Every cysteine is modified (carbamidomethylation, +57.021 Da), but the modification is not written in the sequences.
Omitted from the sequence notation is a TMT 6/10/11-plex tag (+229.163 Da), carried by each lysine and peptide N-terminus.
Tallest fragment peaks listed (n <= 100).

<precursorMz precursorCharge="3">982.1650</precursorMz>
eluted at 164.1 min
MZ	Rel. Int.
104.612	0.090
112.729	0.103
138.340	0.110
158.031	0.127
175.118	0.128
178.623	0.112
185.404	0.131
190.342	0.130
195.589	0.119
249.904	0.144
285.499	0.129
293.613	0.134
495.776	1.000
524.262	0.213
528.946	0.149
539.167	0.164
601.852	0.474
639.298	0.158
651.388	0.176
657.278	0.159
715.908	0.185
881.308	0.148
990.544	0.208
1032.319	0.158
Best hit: KQCDVLVEEFEEVIEDWYR
Confidence in the match: 90%
Formula: C127[13C]8H204N28[15N]2O41S
Backbone bonds with an ion: 6 of 18
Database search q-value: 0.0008
Protein: Protein canopy homolog 3 (CNPY3, A0ABI8AFZ5)
Location: 168-186
Measured neutral mass: 2943.473 Da
Residues the ladder does not order: K1-D4, V5-L6, E9-D16, W17-Y18
Identified fragments: y1+ 175.118; b4++ 495.776; y3+ 524.262; b6++ 601.852; b7++ 651.388; b8++ 715.908; b4+ 990.544

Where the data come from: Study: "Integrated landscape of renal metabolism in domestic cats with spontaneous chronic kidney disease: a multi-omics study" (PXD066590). The sample was prepared from Felis catus. Protease: trypsin. Note that the instrument was Orbitrap Fusion Lumos.